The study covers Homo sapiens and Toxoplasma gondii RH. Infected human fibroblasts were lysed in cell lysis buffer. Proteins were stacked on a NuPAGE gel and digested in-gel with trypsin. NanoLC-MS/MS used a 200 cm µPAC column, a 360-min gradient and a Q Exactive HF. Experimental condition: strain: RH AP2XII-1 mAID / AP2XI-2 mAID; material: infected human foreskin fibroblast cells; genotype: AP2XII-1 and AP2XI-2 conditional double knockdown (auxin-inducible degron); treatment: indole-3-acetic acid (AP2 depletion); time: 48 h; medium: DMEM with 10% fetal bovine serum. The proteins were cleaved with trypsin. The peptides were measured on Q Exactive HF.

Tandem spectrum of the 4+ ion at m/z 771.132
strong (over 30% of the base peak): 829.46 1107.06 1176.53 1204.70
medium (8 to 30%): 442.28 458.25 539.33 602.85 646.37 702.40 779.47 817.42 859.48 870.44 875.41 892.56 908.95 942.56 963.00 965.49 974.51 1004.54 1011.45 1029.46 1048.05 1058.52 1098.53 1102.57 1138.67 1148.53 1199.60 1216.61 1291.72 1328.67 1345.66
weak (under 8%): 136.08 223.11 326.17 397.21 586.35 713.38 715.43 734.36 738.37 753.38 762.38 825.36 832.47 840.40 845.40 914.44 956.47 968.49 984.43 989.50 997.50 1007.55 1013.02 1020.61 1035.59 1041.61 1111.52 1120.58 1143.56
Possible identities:
1) NASEAPDLAPWLKDEVENQDSSVKPWR (prob. 90%)
Molecular formula: C135H205N37O46 | Calculated mass: 3080.4839 Da | Share of listed intensity explained: 34% | Species: Toxoplasma gondii | Order not fixed by the main ion series: N1-A5, P6-A9, K13-V16, S21-V23, P25-R27
Fragment matches: 326.17 int(PDL), 458.25 y3, 586.35 y4, 738.37 y18^3, 859.48 y7, 870.44 y22^3, 875.41 b24^3, 908.95 y15^2, 956.47 y16-18^2, 965.49 y16^2, 974.51 y8, 1058.52 y17^2, 1098.53 y18-17^2, 1102.57 y9, 1107.06 y18^2, 1216.61 y10, 1345.66 y11
Another precursor seems to contribute: SYSPSQISAFILTK, charge 2, m/z 771.42; its peaks: 779.47 y7, 892.56 y8, 1020.61 y9, 1204.70 y11, 1291.72 y12